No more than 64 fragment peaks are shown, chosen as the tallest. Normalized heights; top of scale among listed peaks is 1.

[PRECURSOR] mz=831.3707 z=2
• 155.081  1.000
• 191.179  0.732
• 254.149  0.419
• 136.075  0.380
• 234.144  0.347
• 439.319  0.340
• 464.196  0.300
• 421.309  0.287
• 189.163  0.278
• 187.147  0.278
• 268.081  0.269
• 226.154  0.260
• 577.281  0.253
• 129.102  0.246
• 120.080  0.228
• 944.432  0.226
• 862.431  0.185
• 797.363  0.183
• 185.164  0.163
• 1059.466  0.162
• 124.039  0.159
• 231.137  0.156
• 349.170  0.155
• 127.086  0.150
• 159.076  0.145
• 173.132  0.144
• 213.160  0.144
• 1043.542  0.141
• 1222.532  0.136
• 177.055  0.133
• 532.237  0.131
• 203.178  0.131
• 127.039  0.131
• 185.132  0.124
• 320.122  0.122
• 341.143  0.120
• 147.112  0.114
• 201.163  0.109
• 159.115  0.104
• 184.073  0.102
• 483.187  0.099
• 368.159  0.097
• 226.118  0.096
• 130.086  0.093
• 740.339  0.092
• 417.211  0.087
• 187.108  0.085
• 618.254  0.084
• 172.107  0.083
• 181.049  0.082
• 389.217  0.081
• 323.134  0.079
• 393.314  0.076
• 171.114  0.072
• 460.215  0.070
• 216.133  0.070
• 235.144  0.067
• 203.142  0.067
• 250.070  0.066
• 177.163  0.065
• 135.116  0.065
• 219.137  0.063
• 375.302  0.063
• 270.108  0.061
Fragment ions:
147.112	y1
234.144	y2
349.170	y3
464.196	y4
577.281	y5
740.339	y6
797.363	y7
944.432	y8
1059.466	y9
341.143	b4
129.102	y1-H2O
130.086	y1-NH3
216.133	y2-H2O
323.134	b4-H2O
159.076	a2
226.118	internal APG
254.149	internal PGV
320.122	internal DFG
368.159	internal FGY
417.211	internal PGVY
483.187	internal YDFG
532.237	internal PGVYD
120.080	immonium F
136.075	immonium Y
Top candidate: DAPGVYDFGYIDDSK - 0.99
Modified residues: none | Calculated mass: 1660.7257 Da | Explained intensity: 38% | Bond coverage: 10 of 14 | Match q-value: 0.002 | Observed mass: 1660.727 Da

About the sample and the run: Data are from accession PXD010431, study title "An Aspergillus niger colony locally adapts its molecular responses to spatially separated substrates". Origin (species): Aspergillus niger. The study asks whether a single Aspergillus niger colony adapts its molecular responses locally when different parts of it grow on spatially separated carbon substrates (glucose, wheat bran, sugar beet pulp). Colony sections were profiled by transcriptomics, proteomics and metabolomics; this dataset holds a proteomics run. Sample details: extract: tryptic peptides. The proteins had been digested by trypsin. Measured on Q Exactive.